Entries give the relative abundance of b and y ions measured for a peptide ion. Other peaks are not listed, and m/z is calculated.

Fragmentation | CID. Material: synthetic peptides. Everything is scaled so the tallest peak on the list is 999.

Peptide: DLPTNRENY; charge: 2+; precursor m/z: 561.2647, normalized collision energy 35
229.118 30 b2
447.209 999 y7++
470.728 50 b8++
796.358 10 y6
826.405 20 b7
893.411 120 y7
940.448 20 b8

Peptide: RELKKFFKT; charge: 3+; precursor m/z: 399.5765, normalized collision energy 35
120.066 60 y1
248.160 24 y2
264.169 36 b4++
286.151 217 b2
328.216 337 b5++
335.700 217 y5++
456.289 205 y7++
475.285 169 b7++
527.330 349 b4
539.332 999 b8++
542.297 169 y4
655.425 24 b5
670.392 60 y5
802.493 12 b6
949.562 24 b7

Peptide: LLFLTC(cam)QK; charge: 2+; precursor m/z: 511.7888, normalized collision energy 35
227.175 270 b2
374.244 140 b3
398.705 200 y6++
435.202 100 y3
455.247 30 y7++
487.328 90 b4
536.250 270 y4
588.376 50 b5
649.334 210 y5
796.402 999 y6
876.465 20 b7
909.486 20 y7

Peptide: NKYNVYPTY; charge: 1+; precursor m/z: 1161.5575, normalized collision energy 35
380.182 40 y3
406.208 60 b3
520.251 30 b4
543.245 70 y4
619.320 220 b5
756.356 20 y6
782.383 999 b6
879.436 30 b7
919.420 30 y7
980.484 350 b8
1047.515 20 y8

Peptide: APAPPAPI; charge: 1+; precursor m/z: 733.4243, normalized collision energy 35
229.155 30 y2
337.187 160 b4
397.245 50 y4
434.240 20 b5
494.297 999 y5
505.277 450 b6
565.334 130 y6
602.330 50 b7
662.387 20 y7